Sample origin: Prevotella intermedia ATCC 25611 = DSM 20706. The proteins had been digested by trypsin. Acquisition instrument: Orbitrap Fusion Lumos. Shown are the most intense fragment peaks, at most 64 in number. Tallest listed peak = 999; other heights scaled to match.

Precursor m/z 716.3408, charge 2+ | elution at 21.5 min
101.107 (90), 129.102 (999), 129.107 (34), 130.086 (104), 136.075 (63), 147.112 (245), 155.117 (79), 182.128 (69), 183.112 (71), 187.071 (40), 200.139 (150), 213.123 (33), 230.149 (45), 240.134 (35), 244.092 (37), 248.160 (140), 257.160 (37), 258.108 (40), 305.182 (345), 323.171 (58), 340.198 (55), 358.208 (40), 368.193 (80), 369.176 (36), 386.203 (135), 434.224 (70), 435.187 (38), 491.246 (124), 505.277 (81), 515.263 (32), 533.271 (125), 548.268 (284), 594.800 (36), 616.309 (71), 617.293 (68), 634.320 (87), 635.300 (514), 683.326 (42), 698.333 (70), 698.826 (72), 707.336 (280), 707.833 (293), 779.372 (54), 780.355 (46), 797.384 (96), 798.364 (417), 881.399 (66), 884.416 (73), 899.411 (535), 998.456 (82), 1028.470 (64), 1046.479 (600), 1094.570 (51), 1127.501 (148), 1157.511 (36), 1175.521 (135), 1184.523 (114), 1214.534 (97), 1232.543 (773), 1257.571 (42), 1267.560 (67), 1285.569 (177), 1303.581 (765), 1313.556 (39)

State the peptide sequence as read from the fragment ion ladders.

Precursor record: m/z 716.3408 | charge 2+ | neutral mass 1430.667 Da.

The y series is read from the C-terminus and starts from water plus a proton (19.018):
y1 147.112: +128.094 = K
y2 248.160: +101.048 = T
y3 305.182: +57.022 = G
y4 434.224: +129.042 = E
y5 491.246: +57.022 = G
y6 548.268: +57.022 = G
y7 635.300: +87.032 = S
y8 798.364: +163.064 = Y
y9 899.411: +101.047 = T
y10 1046.479: +147.068 = F
y11 1175.521: +129.042 = E
y12 1232.543: +57.022 = G
y13 1303.581: +71.038 = A
Difference between MH+ and the last y ion: 128.09 = K

b series (read from the N-terminus; start 1.007, a proton):
b2 200.139: +199.132 = a mass that would fit A + K
b3 257.160: +57.021 = G
b4 386.203: +129.043 = E
b5 533.271: +147.068 = F
b6 634.320: +101.049 = T
b7 797.384: +163.064 = Y
b8 884.416: +87.032 = S
b(n) 998.456: +114.040 = possibly N, or G + G
b(n) 1127.501: +129.045 = E
b(n) 1184.523: +57.022 = G
b(n) 1285.569: +101.046 = T
What remains between the final b ion and the whole peptide (MH+, less water)? 128.09 = K

The matched peptide reads KAGEFTYSGGEGTK and has a calculated mass of 1430.668 Da.

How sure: 0.99
Fragment ions:
mz,ion
129.102,y1-H2O
1232.543,y12
1303.581,y13
1046.479,y10
899.411,y9
635.300,y7
798.364,y8
305.182,y3
707.833,precursor-NH3++
548.268,y6
707.336,precursor-H2O++
147.112,y1
1285.569,b13
200.139,b2
1127.501,b11
248.160,y2
1175.521,y11
386.203,b4
533.271,b5
491.246,y5
1184.523,b12
130.086,y1-NH3
1214.534,y12-H2O
797.384,b7
101.107,a1
634.320,b6
998.456,b10
505.277,a5
368.193,b4-H2O
884.416,b8
616.309,b6-H2O
183.112,b2-NH3
434.224,y4
182.128,b2-H2O
617.293,b6-NH3
1267.560,b13-H2O
881.399,y9-H2O
1028.470,y10-H2O
136.075,immonium Y
779.372,b7-H2O
780.355,b7-NH3
230.149,y2-H2O
1257.571,a13
358.208,a4
187.071,GE internal
258.108,AGE internal
435.187,GEFT internal
257.160,b3
244.092,GGE internal
369.176,b4-NH3
1157.511,y11-H2O
240.134,b3-NH3
515.263,b5-H2O